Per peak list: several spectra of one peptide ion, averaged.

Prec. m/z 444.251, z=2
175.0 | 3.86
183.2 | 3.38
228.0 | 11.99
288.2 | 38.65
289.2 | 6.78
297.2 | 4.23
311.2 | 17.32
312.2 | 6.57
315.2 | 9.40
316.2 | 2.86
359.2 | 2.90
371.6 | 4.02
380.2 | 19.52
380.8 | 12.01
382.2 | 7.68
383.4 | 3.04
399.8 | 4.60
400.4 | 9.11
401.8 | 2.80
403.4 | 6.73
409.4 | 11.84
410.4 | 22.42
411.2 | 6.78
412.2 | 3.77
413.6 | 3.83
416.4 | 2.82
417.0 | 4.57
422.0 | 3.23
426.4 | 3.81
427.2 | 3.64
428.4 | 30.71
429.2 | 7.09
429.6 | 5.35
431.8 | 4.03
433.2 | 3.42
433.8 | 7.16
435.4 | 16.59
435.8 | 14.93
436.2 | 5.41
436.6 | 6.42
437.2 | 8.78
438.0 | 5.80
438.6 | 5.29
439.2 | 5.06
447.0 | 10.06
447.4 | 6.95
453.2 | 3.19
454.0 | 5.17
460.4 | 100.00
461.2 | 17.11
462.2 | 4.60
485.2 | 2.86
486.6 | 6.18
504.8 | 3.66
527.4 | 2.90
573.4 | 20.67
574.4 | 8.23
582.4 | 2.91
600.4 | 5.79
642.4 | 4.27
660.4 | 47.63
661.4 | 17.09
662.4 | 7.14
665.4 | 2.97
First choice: AGVSLGDLR
Confidence: 99%
Calculated monoisotopic mass: 886.4872 Da; Share of listed intensity explained: 55%
What each peak is: {"y2": 288.2, "b4-H2O": 297.2, "b4": 315.2, "y7++": 380.2, "y3": 403.4, "b5": 428.4, "b5 isotope": 429.2, "p-H2O++": 435.4, "y4": 460.4, "y4 isotope": 461.2, "y5": 573.4, "y5 isotope": 574.4, "b7-H2O": 582.4, "b7": 600.4, "y6-H2O": 642.4, "y6": 660.4, "y6 isotope": 661.4}

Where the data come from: The origin of the sample is Danio rerio. Fragmented using CID. MS2 resolution: low (0.5 m/z tolerance).